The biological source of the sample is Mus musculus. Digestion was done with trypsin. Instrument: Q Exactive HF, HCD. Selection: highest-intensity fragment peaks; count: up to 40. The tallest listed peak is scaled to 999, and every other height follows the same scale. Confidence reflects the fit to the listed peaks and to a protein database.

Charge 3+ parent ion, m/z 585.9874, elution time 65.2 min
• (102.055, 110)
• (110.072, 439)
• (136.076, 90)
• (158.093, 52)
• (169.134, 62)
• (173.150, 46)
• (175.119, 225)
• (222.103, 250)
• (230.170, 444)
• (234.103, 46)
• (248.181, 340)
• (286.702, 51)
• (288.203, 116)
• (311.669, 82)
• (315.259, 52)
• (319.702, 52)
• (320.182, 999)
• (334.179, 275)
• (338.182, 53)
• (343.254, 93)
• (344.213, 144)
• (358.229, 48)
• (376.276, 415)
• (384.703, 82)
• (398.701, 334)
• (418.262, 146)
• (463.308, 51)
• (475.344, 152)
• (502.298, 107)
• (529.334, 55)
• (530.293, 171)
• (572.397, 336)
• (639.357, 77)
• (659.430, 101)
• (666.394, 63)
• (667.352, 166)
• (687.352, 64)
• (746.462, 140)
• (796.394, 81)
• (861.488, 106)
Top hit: [+229.1629]-NWHEVN[+0.9840]SSPVK[+229.1629] - 99%
PTMs: a TMT 6/10/11-plex tag on the N-terminus, deamidation on N6 and a TMT 6/10/11-plex tag on K11
Formula: C73[13C]8H124N18[15N]2O23
Monoisotopic mass: 1754.9357 Da
Cleavages seen: 10 of 10
Protein: Myomesin 2 (Myom2, Q14BI5)
Residues: 756-766
Precursor neutral mass: 1754.940 Da
Peak assignments:
• (102.055, 110) (imm E)
• (110.072, 439) (imm H)
• (136.076, 90) (unassigned)
• (158.093, 52) (unassigned)
• (169.134, 62) (unassigned)
• (173.150, 46) (unassigned)
• (175.119, 225) (unassigned)
• (222.103, 250) (unassigned)
• (230.170, 444) (cleaved tag)
• (234.103, 46) (unassigned)
• (248.181, 340) (unassigned)
• (286.702, 51) (y3++)
• (288.203, 116) (unassigned)
• (311.669, 82) (unassigned)
• (315.259, 52) (unassigned)
• (319.702, 52) (unassigned)
• (320.182, 999) (unassigned)
• (334.179, 275) (b3++)
• (338.182, 53) (unassigned)
• (343.254, 93) (unassigned)
• (344.213, 144) (b1)
• (358.229, 48) (unassigned)
• (376.276, 415) (y1)
• (384.703, 82) (unassigned)
• (398.701, 334) (b4++)
• (418.262, 146) (unassigned)
• (463.308, 51) (unassigned)
• (475.344, 152) (y2)
• (502.298, 107) (a2)
• (529.334, 55) (unassigned)
• (530.293, 171) (b2)
• (572.397, 336) (y3)
• (639.357, 77) (a3)
• (659.430, 101) (y4)
• (666.394, 63) (unassigned)
• (667.352, 166) (b3)
• (687.352, 64) (unassigned)
• (746.462, 140) (y5)
• (796.394, 81) (b4)
• (861.488, 106) (y6)